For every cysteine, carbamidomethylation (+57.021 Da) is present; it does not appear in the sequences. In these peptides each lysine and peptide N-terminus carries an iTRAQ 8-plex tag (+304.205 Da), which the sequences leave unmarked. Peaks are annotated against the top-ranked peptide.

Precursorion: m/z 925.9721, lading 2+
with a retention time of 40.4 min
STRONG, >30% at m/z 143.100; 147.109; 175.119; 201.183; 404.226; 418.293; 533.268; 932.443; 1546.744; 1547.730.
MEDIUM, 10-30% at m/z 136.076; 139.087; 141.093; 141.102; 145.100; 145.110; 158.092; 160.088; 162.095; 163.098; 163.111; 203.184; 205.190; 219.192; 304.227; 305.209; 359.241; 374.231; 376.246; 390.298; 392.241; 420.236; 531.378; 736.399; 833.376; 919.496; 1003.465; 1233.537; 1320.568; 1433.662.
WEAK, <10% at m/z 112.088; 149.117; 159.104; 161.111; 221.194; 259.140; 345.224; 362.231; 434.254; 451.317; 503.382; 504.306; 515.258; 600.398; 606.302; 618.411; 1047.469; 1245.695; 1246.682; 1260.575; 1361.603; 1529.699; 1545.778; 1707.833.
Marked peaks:
  175.119 y1
  404.226 y4
  533.268 y5
  833.376 y8
  932.443 y9
  1047.469 y10
  1233.537 y12
  1320.568 y13
  1433.662 y14
  418.293 b1
  531.378 b2
  618.411 b3
  919.496 b6
  158.092 y1-NH3
  259.140 y2-NH3
  515.258 y5-H2O
  600.398 b3-H2O
  390.298 a1
  503.382 a2
  112.088 immonium R-NH3
What it could be:
  LLSGEDVGQDEGATR	confident, 99%
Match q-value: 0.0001 | From protein: Spectrin beta chain, erythrocytic (SPTB, P11277) | Precursor neutral mass: 1849.930 Da | Residues the ladder does not order: G4-E5, G8-D10, G12-T14

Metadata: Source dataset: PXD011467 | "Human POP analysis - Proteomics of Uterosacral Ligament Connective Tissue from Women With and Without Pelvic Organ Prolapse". Organism: Homo sapiens. Sample conditions: material: uterosacral ligament connective tissue. Enzyme used for proteolysis: trypsin. The mass spectrometer used for acquisition was Q Exactive.